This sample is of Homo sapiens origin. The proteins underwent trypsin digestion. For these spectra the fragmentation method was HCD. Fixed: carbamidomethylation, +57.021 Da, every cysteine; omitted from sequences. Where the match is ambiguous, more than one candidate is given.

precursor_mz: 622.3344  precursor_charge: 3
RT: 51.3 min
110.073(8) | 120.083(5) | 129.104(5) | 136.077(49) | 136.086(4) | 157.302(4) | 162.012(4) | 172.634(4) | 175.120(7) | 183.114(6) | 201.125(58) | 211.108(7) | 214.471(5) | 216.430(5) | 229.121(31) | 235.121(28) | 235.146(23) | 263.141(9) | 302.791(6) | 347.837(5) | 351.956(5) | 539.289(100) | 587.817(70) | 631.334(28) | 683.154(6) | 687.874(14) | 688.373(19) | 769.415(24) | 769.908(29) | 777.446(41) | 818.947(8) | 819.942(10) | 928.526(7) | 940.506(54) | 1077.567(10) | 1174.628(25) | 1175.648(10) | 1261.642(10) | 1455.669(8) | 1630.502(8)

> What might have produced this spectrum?
EVVYLSPHYGFWVIR (0.99)

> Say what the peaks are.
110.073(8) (immonium H) | 120.083(5) (immonium F) | 129.104(5) (none) | 136.077(49) (immonium Y) | 136.086(4) (none) | 157.302(4) (none) | 162.012(4) (none) | 172.634(4) (none) | 175.120(7) (y1) | 183.114(6) (none) | 201.125(58) (a2) | 211.108(7) (b2-H2O) | 214.471(5) (none) | 216.430(5) (none) | 229.121(31) (b2) | 235.121(28) (PH internal) | 235.146(23) (VY-CO internal) | 263.141(9) (VY internal) | 302.791(6) (none) | 347.837(5) (none) | 351.956(5) (none) | 539.289(100) (y8++) | 587.817(70) (y9++) | 631.334(28) (y10++) | 683.154(6) (none) | 687.874(14) (y11++) | 688.373(19) (y11++ isotope) | 769.415(24) (y12++) | 769.908(29) (none) | 777.446(41) (y6) | 818.947(8) (y13++) | 819.942(10) (none) | 928.526(7) (none) | 940.506(54) (y7) | 1077.567(10) (y8) | 1174.628(25) (y9) | 1175.648(10) (none) | 1261.642(10) (y10) | 1455.669(8) (none) | 1630.502(8) (none)

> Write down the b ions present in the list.
b2.

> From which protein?
E3 ubiquitin-protein ligase TRIM68 (TRIM68, Q6AZZ1), residues 383 to 397.

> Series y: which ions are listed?
y1, y6, y7, y8, y9, y10, y11, y12 and y13.

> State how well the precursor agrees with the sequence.
The calculated m/z comes out at 622.3297, for an error of +7.6 ppm.